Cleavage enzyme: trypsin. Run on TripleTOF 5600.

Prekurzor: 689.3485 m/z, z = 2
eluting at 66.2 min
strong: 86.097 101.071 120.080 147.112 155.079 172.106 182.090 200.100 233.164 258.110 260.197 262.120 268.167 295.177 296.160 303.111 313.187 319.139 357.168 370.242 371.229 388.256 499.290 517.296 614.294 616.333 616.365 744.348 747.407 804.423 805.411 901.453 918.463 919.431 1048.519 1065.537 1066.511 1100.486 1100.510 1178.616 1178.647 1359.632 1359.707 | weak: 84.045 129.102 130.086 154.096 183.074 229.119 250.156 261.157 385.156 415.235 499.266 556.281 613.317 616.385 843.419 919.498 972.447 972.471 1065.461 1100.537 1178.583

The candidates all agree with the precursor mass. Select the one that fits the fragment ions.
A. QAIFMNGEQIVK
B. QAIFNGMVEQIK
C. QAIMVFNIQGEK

Chosen: B (QAIFNGMVEQIK). The b and y ion matches total 7 for A, 12 for B and 6 for C.

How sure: 99%
Peak annotations:
84.05 immonium E-H2O
86.10 immonium L/I
101.07 a1
120.08 immonium F
129.10 y1-H2O
130.09 y1-NH3
147.11 y1
172.11 a2
182.09 b2-H2O
183.07 b2-NH3
200.10 b2
229.12 int VE
233.16 int IF-CO
258.11 int EQ
260.20 y2
261.16 int IF
262.12 int FN
295.18 b3-H2O
296.16 b3-NH3
303.11 int NGM
313.19 b3
319.14 int FNG
370.24 y3-H2O
371.23 y3-NH3
388.26 y3
499.29 y4-H2O
517.30 y4
556.28 b5-H2O
613.32 b6-H2O
614.29 b6-NH3
616.33 y11-H2O²⁺
616.37 y5
744.35 b7-H2O
747.41 y6
804.42 y7
843.42 b8-H2O
901.45 y8-NH3
918.46 y8
972.47 b9-H2O
1048.52 y9-NH3
1065.54 y9
1100.51 b10-H2O
1178.62 y10